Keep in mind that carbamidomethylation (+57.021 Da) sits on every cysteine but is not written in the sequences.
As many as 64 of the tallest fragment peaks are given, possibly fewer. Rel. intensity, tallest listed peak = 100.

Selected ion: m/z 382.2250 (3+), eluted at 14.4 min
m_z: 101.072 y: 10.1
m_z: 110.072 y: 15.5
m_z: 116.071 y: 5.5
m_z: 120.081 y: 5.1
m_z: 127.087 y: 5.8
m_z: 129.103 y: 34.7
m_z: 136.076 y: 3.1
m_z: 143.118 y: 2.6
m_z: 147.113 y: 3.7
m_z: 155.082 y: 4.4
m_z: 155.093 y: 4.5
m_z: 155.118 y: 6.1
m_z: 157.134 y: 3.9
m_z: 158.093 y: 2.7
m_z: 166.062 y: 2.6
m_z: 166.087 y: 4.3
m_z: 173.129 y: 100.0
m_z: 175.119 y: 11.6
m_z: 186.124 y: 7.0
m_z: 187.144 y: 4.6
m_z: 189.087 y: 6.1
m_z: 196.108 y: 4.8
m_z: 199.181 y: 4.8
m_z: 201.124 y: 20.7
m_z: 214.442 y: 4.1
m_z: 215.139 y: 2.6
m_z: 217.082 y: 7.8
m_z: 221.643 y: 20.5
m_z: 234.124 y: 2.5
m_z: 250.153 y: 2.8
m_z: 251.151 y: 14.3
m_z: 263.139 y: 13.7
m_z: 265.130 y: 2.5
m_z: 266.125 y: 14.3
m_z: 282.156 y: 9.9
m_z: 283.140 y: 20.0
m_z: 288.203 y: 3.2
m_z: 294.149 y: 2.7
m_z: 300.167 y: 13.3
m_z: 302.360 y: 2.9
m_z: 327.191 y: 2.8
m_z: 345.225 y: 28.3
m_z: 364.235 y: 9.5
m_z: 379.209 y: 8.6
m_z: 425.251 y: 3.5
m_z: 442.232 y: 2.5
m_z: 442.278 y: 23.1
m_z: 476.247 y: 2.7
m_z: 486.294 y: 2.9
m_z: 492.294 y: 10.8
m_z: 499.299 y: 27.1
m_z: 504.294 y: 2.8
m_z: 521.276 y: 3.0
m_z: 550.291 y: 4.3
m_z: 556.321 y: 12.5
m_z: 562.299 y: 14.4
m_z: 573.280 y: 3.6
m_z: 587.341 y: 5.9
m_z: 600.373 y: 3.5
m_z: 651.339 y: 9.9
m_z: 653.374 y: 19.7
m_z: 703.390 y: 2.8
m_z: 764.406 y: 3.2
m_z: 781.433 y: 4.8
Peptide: LLHQPGGPGIR (confidence 0.95)
Modified residues: none | Elemental formula: C51H85N17O13 | Calculated mass: 1143.6513 Da | Precursor mass error: +1.7 ppm | Matched intensity: 40% | Bond coverage: 8 of 10 | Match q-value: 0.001 | Organism: Legionella pneumophila | Order not fixed by the main ion series: L1-H3
What each peak is:
  101.072 imm Q
  110.072 imm H
  158.093 y1-NH3
  175.119 y1
  199.181 a2
  221.643 y4++
  250.153 y5++
  283.140 int QPG
  288.203 y2
  327.191 y7++
  345.225 y3
  364.235 b3
  379.209 int LHQ
  425.251 y4-NH3
  442.278 y4
  492.294 b4
  499.299 y5
  556.321 y6
  653.374 y7
  703.390 b7
  764.406 y8-NH3
  781.433 y8

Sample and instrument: Organism(s): Legionella pneumophila. The digestion used trypsin. Run on Q Exactive, fragmented with HCD.